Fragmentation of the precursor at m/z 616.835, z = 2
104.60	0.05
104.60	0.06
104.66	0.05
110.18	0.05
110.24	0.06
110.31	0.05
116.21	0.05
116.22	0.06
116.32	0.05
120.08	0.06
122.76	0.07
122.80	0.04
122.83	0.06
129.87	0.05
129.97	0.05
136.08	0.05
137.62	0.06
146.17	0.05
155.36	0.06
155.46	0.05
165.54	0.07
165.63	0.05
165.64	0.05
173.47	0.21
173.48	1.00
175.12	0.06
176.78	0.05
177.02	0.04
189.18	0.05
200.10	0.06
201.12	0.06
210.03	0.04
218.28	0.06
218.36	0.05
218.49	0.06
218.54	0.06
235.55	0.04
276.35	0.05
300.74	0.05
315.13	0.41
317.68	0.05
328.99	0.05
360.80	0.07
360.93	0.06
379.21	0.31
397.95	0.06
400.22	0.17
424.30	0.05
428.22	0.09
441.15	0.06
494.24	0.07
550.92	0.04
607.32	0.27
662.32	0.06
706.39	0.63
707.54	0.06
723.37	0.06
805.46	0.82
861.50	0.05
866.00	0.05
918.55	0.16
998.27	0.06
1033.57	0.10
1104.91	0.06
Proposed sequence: AGADIVVIDGFR
Assignment confidence: 99%
Competing matches: none
Modifications: none
Calculated monoisotopic mass: 1231.6561 Da
Protein: glutamate synthase (NADPH) (DVU_1823, Q72B16)
Taxon: Nitratidesulfovibrio vulgaris
Observed mass: 1231.655 Da
Residues whose order the peaks leave open: A1-A3, G10-F11
Identified fragments: imm F at 120.08 | y(1) at 175.12 | b(3) at 200.10 | b(4) at 315.13 | y(3) at 379.21 | a(5) at 400.22 | b(5) at 428.22 | y(4) at 494.24 | y(5) at 607.32 | y(6) at 706.39 | y(7) at 805.46 | y(8) at 918.55 | y(9) at 1033.57

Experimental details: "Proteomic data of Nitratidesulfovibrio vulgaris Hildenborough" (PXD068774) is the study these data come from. This sample is of Nitratidesulfovibrio vulgaris str. Hildenborough origin. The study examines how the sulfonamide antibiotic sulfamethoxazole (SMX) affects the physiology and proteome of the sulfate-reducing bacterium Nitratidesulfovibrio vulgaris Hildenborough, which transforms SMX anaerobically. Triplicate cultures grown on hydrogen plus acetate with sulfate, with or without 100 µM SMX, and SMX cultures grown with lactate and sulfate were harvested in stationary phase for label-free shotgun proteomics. Recorded for this sample: strain: Hildenborough DSM 644; material: whole cell pellet; treatment: no sulfamethoxazole; dose: 0 µM; medium: hydrogen, acetate, sulfate; time: day 31, late stationary phase; extract: tryptic digest of crude extract. Digestion of the proteins employed trypsin. MS instrument: Orbitrap Fusion | fragmentation: HCD.